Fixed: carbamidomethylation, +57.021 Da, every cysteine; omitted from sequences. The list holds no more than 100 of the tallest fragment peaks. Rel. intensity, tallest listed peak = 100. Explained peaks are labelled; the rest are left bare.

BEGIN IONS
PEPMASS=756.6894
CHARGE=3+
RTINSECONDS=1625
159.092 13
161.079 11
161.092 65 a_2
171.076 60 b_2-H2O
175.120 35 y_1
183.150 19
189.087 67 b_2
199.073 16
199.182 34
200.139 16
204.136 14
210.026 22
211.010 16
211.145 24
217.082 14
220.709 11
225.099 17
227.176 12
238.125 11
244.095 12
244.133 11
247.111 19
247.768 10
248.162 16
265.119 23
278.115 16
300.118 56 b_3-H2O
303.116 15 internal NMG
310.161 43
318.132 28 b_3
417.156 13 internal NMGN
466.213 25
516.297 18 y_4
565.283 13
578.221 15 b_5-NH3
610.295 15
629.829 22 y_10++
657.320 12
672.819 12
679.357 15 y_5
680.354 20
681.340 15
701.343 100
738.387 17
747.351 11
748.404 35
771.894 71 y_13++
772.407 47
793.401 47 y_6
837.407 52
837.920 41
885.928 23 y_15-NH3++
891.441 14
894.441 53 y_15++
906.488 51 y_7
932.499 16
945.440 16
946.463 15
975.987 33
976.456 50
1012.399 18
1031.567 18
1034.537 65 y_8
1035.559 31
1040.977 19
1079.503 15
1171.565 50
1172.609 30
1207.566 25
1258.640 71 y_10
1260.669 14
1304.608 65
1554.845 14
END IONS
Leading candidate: TSEYNMGNISHQLNYNNIR 0.99
Mods: none
Elemental formula: C95H146N30O33S
Calculated monoisotopic mass: 2267.0389 Da
Mass error: +3.3 ppm
Share of listed intensity explained: 39%
Backbone bonds with an ion: 11 of 18
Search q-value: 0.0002

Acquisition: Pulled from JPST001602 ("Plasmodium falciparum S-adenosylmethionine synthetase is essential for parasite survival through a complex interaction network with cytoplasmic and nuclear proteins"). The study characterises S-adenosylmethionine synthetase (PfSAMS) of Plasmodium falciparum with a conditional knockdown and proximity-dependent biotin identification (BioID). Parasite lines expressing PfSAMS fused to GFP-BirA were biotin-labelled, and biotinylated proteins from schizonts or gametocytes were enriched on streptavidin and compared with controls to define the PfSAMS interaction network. Conditions of this sample: organism: Plasmodium falciparum; strain: NF54; extract: streptavidin pull-down of biotinylated proteins; method: nanoLC-MS/MS Orbitrap Exploris 480 DDA positive mode. The proteins were cleaved with trypsin. The data were collected using HCD fragmentation.